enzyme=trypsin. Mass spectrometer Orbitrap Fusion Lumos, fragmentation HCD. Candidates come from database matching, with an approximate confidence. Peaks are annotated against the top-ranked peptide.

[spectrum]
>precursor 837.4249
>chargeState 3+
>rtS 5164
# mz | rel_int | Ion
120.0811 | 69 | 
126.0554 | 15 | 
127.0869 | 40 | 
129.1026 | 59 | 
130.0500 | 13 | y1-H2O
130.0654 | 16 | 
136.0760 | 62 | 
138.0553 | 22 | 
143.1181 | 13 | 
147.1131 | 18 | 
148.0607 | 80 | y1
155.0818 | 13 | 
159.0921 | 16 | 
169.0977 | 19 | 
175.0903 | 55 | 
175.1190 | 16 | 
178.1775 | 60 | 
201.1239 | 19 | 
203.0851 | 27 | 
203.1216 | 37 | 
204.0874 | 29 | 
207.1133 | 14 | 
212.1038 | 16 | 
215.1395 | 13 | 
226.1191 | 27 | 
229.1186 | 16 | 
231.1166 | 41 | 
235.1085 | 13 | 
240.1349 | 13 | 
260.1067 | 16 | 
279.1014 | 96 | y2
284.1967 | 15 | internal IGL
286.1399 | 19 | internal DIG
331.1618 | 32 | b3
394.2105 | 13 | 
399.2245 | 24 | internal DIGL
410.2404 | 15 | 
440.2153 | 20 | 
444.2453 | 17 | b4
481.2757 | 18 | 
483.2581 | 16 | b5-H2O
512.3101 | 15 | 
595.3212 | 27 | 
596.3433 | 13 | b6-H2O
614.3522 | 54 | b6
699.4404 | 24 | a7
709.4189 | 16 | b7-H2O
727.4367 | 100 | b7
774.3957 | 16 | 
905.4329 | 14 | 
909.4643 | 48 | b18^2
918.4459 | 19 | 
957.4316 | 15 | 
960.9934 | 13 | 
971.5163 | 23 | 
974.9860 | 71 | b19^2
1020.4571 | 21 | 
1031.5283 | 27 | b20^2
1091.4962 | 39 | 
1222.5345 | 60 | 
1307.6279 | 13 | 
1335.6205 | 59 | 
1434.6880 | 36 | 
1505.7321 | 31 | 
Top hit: SKDIGLIPAINSPGHMDAMLVAME
Confidence in the match: probable
Other contenders: none close
PTMs: none
Molecular formula: C108H180N28O34S3
Mass error: +6.0 ppm
Cleavages seen: 9 of 23
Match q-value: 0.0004
Measured neutral mass: 2509.253 Da